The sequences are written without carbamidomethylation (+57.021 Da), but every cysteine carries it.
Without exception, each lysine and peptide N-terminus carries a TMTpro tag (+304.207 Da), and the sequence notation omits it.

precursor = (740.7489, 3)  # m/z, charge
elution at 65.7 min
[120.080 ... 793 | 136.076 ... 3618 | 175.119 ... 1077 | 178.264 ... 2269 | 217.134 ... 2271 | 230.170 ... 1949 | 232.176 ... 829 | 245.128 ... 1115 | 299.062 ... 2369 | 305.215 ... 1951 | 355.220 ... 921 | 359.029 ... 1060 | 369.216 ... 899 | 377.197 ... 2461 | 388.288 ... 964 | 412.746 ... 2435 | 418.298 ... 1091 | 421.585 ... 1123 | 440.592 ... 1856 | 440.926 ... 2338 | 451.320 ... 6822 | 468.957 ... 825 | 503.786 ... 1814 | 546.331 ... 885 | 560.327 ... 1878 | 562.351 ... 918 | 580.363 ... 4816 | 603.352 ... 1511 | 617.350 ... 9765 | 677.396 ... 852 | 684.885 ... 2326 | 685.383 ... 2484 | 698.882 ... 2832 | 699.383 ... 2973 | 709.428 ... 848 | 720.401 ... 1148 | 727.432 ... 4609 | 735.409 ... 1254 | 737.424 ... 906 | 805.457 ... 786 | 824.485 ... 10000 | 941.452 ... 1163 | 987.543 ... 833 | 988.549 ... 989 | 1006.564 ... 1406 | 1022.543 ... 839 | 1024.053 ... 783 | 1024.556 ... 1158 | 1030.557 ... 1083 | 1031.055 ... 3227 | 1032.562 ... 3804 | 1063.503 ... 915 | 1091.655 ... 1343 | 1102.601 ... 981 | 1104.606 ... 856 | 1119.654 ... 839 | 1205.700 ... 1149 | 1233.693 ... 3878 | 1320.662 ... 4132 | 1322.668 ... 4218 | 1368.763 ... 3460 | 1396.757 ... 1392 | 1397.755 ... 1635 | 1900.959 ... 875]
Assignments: 451.320 y1 +K, 580.363 y2 +E, 727.432 y3 +F, 824.485 y4 +P, 412.746 y4++, 987.543 y5 +Y, 737.424 b3 +FRE, 369.216 b3++, 1006.564 b6 +PAT, 503.786 b6++, 1119.654 b7 +I, 560.327 b7++, 1233.693 b8 +N, 617.350 b8++, 1396.757 b9 +Y, 698.882 b9++, 562.351 y2-H2O, 720.401 b3-NH3, 988.549 b6-H2O, 709.428 a3, 1091.655 a7, 1205.700 a8, 1368.763 a9, 217.134 int PF-CO, 245.128 int PF, 120.080 Imm-F, 136.076 Imm-Y, 305.215 tag ion, 699.383 b9++ isotope, 1397.755 b9 isotope
Peptide call: FREPATINYPFEK (confidence 99%)
Modifications: only the fixed ones
Monoisotopic mass: 2219.2236 Da
Mass error: +0.6 ppm
Share of listed intensity explained: 59%
Cleavages seen: 8 of 12
Protein: NADH dehydrogenase [ubiquinone] iron-sulfur protein 8, mitochondrial (Ndufs8, Q8K3J1)
Peptide ends: one end was not made by the enzyme
Order not fixed by the main ion series: F1-E3, P4-T6

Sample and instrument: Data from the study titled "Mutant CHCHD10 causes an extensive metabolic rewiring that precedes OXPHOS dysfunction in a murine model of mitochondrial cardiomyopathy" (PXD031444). The biological source of the sample is Mus musculus. enzyme=trypsin. Instrument: Orbitrap Fusion Lumos, HCD.